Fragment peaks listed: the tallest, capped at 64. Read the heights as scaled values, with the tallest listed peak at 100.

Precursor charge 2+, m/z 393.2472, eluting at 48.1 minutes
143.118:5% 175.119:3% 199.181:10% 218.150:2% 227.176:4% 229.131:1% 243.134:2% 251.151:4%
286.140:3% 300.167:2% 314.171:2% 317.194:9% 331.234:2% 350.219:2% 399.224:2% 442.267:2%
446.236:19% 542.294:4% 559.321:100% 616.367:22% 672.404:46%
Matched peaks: 175.119 y(1), 199.181 a(2), 227.176 b(2), 229.131 y(2)-NH3, 243.134 int(LE), 300.167 y(3)-NH3, 314.171 int(LEA), 317.194 y(3), 446.236 y(4), 542.294 y(5)-NH3, 559.321 y(5), 672.404 y(6)
Top hit: ILLEAAR (prob. 95%) / ILIEAAR (prob. 5%)
These differ only by I and L, which have the same mass.
Modified residues: none; Molecular formula: C35H64N10O10; Precursor mass error: -1.1 ppm; Intensity explained: 83%; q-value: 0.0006; Measured neutral mass: 784.480 Da; Stretches of unproven order: none

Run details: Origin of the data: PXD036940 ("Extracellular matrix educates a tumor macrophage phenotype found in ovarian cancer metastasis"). Sample: Homo sapiens. Conditions of this sample: clinical group: ovarian cancer metastasis; extract: ECM enrichment, urea solubilization, trypsin digest. Digestion enzyme: trypsin. Instrument for these spectra: Q Exactive.